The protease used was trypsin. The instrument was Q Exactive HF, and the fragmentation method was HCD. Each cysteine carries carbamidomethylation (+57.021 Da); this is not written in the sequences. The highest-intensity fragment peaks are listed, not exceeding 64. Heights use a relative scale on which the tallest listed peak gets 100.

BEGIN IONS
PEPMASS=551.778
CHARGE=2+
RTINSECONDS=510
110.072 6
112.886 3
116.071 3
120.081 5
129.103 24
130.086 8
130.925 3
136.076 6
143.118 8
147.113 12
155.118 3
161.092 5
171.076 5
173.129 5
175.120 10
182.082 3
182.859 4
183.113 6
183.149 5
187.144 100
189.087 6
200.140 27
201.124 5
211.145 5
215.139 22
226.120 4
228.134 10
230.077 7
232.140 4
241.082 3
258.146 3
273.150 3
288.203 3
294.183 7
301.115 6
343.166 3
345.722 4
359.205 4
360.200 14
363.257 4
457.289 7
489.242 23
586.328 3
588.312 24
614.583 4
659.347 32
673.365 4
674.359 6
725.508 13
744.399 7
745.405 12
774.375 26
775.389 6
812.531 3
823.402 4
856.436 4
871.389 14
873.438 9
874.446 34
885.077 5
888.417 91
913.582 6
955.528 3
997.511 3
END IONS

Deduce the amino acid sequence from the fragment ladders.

The precursor is at m/z 551.778, its charge is 2+, and its neutral mass is 1101.541 Da.

y ions in order from the C-terminus, measured from water plus a proton (19.018):
y1 175.120: +156.102 = R
y2 232.140: +57.020 = G
y3 360.200: +128.060 = Q
y4 489.242: +129.042 = E
y5 588.312: +99.070 = V
y6 659.347: +71.035 = A
y7 774.375: +115.028 = D
y8 888.417: +114.042 = N
From the final y ion to the whole peptide (MH+): 214.13 = maybe L/I + T; order not shown

So far the sequence reads [gap 214.13]NDAVEQGR, with masses in place of the unread parts.

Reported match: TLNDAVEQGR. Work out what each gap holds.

- TL: calculated 214.132, observed 214.13
The whole peptide comes to 1101.541 Da, against 1101.541 measured.

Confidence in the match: high, 99%
Matched peaks:
175.120  y1
232.140  y2
360.200  y3
489.242  y4
588.312  y5
659.347  y6
774.375  y7
888.417  y8
215.139  b2
871.389  y8-NH3
187.144  a2
200.140  int(LN-CO)
228.134  int(LN)
230.077  int(ND)
301.115  int(NDA)